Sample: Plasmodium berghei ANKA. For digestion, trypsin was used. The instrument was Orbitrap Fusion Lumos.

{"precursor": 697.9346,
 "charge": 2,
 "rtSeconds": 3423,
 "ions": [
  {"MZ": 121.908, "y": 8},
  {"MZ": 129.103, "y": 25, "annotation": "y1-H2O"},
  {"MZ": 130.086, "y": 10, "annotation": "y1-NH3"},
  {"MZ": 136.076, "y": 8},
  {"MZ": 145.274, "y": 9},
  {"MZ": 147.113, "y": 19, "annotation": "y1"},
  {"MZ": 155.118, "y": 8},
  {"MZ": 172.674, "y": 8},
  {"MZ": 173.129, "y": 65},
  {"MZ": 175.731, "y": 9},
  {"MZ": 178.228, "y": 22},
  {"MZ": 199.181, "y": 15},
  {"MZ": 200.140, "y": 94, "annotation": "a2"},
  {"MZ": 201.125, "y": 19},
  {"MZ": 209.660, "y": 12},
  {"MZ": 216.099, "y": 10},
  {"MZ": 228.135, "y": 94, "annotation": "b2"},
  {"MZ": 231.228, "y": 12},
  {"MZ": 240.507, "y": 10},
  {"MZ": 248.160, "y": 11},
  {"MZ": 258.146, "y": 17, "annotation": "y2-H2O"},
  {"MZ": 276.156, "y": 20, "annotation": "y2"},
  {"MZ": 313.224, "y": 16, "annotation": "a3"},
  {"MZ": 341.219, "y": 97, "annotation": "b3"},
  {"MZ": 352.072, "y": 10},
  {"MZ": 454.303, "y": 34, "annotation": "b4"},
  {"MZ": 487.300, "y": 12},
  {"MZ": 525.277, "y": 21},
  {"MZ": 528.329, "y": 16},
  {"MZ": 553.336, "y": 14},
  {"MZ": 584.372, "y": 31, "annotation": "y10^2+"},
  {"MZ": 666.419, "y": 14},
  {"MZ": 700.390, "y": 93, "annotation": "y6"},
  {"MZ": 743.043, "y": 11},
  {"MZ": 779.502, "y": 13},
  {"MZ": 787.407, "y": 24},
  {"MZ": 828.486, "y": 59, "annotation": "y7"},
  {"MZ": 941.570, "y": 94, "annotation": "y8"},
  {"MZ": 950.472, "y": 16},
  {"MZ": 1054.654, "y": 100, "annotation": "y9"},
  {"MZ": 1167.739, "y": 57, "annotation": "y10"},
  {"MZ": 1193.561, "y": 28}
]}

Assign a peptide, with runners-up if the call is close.
- NLIIIKPDVIEK (confident)

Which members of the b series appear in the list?
b2, b3 and b4.

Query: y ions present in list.
y1, y2, y6, y7, y8, y9 and y10.